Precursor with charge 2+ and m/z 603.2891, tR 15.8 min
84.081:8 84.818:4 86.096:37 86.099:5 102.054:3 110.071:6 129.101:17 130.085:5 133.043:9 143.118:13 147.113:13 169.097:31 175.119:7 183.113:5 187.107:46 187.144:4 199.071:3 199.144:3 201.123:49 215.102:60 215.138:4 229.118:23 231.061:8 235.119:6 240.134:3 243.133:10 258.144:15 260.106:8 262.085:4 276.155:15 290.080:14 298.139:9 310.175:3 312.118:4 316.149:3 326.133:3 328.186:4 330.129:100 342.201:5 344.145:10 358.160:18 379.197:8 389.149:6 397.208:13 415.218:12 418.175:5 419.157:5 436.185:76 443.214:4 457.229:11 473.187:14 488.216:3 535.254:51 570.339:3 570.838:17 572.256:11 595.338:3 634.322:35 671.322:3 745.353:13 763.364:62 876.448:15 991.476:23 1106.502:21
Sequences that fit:
1) VDDIEVVC[Carbamidomethyl]EK, near certain
Theoretical neutral mass: 1204.5646 Da
Precursor error: -0.8 ppm
Explained intensity: 86%
Taxon: Acetivibrio thermocellus
Residues whose order the peaks leave open: none
Peak identities:
84.08	imm. K-NH3
86.10	imm. L/I
102.05	imm. E
129.10	y_1-H2O
130.09	y_1-NH3
133.04	imm. C(cam)
147.11	y_1
187.11	a_2
199.14	int VV
201.12	int DI-CO
215.10	b_2
215.14	int IE-CO
229.12	int DI
231.06	int DD
243.13	int IE
258.14	y_2-H2O
260.11	int VC[Carbamidomethyl]
262.09	int C[Carbamidomethyl]E-CO
276.16	y_2
290.08	int C[Carbamidomethyl]E
310.18	int EVV-H2O
312.12	b_3-H2O
328.19	int EVV
330.13	b_3
342.20	int IEV
344.15	int DDI
358.16	int DIE
389.15	int VC[Carbamidomethyl]E
415.22	a_4
418.18	y_3-H2O
419.16	y_3-NH3
436.19	y_3
443.21	b_4
457.23	int DIEV
473.19	int DDIE
488.22	int EVVC[Carbamidomethyl]
535.25	y_4
572.26	b_5
634.32	y_5
671.32	b_6
745.35	y_6-H2O
763.36	y_6
876.45	y_7
991.48	y_8
1106.50	y_9

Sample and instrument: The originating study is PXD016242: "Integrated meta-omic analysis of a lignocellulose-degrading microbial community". Digest: trypsin. The instrument in this experiment was Q Exactive; ions were fragmented by HCD.